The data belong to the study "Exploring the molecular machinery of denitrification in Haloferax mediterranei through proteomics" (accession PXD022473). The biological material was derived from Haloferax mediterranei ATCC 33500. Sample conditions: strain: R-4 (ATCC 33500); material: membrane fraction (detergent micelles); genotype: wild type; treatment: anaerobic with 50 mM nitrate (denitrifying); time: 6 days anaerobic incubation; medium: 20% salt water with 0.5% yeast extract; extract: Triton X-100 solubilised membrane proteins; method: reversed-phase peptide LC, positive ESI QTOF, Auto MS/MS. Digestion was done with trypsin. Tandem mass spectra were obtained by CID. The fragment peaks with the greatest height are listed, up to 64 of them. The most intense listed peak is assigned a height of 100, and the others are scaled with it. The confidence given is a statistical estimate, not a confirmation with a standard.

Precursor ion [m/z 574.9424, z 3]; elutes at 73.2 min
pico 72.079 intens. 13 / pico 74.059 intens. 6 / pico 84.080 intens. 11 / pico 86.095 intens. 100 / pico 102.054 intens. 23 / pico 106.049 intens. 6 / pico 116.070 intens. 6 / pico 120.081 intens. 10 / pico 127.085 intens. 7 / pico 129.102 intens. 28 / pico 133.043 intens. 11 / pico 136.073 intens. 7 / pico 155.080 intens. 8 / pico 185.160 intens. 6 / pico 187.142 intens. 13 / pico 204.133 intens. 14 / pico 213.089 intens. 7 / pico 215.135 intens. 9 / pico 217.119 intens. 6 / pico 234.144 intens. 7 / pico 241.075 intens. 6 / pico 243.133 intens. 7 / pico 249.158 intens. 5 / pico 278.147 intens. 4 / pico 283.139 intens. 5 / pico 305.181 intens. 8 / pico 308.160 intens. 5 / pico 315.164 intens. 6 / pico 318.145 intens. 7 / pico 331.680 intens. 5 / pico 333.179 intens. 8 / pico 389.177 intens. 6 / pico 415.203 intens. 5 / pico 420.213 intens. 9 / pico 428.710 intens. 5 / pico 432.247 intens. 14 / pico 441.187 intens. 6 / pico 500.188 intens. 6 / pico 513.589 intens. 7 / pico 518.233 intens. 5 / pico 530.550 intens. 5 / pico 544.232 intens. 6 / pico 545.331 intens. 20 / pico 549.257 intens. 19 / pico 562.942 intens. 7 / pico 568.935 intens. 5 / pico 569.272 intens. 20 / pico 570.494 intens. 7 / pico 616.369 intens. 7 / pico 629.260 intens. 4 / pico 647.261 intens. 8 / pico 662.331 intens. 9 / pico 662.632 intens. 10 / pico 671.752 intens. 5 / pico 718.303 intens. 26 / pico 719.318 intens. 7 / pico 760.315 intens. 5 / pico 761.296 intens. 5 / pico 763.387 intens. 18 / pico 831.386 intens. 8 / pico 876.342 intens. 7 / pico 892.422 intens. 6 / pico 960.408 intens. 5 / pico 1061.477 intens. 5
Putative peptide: GPYAEEAIETLEDAKS (99%)
Formula: C74H115N17O30 | Cleavages seen: 14 of 15 | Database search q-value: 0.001 | Source protein: HEAT repeat domain-containing protein (HFX_1018, I3R3C6) | Precursor neutral mass: 1721.805 Da | Termini: one end was not made by the enzyme | Stretches of unproven order: G1-P2
Interpreted peaks:
imm(T): 74.059
imm(K-NH3): 84.080
imm(L/I): 86.095
imm(E): 102.054
y1: 106.049
a2: 127.085
imm(Y): 136.073
b2: 155.080
y2-NH3: 217.119
y2: 234.144
internal-IE: 243.133
y3: 305.181
internal-DAK: 315.164
b3: 318.145
b4: 389.177
y4: 420.213
b5: 518.233
y5: 549.257
precursor-H2O³⁺: 568.935
precursor-NH3³⁺: 569.272
b6-H2O: 629.260
b6: 647.261
y6: 662.331
b7: 718.303
y7: 763.387
b8: 831.386
y8: 892.422
b10: 1061.477